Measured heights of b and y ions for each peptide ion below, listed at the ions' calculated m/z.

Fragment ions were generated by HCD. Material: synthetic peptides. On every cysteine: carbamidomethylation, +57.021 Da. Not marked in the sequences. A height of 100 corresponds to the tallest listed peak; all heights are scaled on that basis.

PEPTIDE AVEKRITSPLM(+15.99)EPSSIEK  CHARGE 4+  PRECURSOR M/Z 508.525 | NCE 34
pk 147.11 14 (y1)
pk 171.11 20 (b2)
pk 276.16 15 (y2)
pk 300.16 2 (b3)
pk 328.19 2 (b9^3)
pk 330.68 32 (y6^2)
pk 389.24 7 (y3)
pk 399.75 1 (b7^2)
pk 414.90 1 (b11^3)
pk 443.26 55 (b8^2)
pk 476.27 17 (y4)
pk 491.79 36 (b9^2)
pk 548.33 100 (b10^2)
pk 563.30 29 (y5)
pk 584.35 2 (b5)
pk 621.85 12 (b11^2)
pk 660.36 83 (y6)
pk 686.37 7 (b12^2)
pk 789.40 10 (y7)
pk 798.48 3 (b7)
pk 885.52 6 (b8)
pk 936.43 3 (y8)
pk 1095.65 3 (b10)

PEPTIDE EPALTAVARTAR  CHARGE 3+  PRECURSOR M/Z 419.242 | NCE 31
pk 175.12 9 (y1)
pk 287.67 3 (y5^2)
pk 337.21 6 (y6^2)
pk 347.20 3 (y3)
pk 372.73 29 (y7^2)
pk 423.25 100 (y8^2)
pk 479.79 35 (y9^2)
pk 515.31 74 (y10^2)
pk 563.84 2 (y11^2)
pk 673.41 1 (y6)
pk 744.45 1 (y7)
pk 845.50 1 (y8)

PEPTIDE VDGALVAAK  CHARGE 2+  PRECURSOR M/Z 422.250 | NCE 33
pk 147.11 100 (y1)
pk 215.10 49 (b2)
pk 218.15 44 (y2)
pk 272.12 19 (b3)
pk 289.19 88 (y3)
pk 343.16 8 (b4)
pk 388.26 49 (y4)
pk 456.25 23 (b5)
pk 501.34 23 (y5)
pk 572.38 12 (y6)
pk 629.40 85 (y7)
pk 744.43 95 (y8)

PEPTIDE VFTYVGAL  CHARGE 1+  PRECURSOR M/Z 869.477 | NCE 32
pk 132.10 5 (y1)
pk 203.14 10 (y2)
pk 247.14 61 (b2)
pk 260.16 9 (y3)
pk 348.19 100 (b3)
pk 359.23 18 (y4)
pk 511.26 35 (b4)
pk 610.32 11 (b5)
pk 667.34 8 (b6)